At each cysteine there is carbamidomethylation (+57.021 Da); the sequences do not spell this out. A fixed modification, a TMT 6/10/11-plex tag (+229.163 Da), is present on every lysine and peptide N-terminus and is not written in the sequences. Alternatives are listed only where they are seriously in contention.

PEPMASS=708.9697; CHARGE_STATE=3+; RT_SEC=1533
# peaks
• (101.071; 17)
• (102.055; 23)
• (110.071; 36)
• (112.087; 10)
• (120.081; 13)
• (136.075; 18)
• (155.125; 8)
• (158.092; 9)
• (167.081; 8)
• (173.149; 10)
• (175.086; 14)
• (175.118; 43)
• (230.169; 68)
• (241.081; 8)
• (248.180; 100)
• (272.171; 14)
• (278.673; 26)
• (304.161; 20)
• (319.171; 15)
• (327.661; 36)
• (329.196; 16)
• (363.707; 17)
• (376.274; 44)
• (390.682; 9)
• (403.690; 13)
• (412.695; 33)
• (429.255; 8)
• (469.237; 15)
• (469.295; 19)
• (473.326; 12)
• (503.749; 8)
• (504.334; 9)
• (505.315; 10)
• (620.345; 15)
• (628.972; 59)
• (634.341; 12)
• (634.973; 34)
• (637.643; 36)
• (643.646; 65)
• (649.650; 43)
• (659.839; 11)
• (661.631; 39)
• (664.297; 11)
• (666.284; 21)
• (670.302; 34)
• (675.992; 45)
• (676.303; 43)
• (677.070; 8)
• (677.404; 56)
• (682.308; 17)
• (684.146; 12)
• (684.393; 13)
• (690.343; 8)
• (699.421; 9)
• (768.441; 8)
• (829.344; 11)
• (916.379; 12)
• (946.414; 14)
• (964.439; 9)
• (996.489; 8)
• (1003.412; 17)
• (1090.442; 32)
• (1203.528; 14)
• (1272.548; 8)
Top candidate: S[Phospho]RTTS[Phospho]LSSSYSMEGSR - 60%; or SRT[Phospho]TS[Phospho]LSSSYSMEGSR - 35%
Positional isomers that this scan does not fully resolve.
Protein: Protein NDRG2 (ndrg2, Q5PR98)
Residues: 326-341
Taxon: Danio rerio
Measured neutral mass: 2123.887 Da
Fragment annotation for the leading candidate: 102.06: imm E, 112.09: imm R-NH3, 136.08: imm Y, 158.09: y1-NH3+, 175.12: y1+, 230.17: intact tag, 278.67: b3-H3PO4++, 319.17: y3+, 327.66: b3++, 329.20: b4-H3PO4++, 412.70: b5-H3PO4++, 469.24: b6-H3PO4++, 666.28: y6+, 676.30: prec-H3PO4+++, 829.34: y7+, 916.38: y8+, 1003.41: y9+, 1090.44: y10+, 1203.53: y11+, 1272.55: y12-H3PO4+

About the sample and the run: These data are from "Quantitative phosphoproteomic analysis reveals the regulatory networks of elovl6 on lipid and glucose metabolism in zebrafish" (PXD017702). The sample comes from Danio rerio. Protease for the digest: trypsin. Note that the data were acquired on Q Exactive Plus with HCD fragmentation.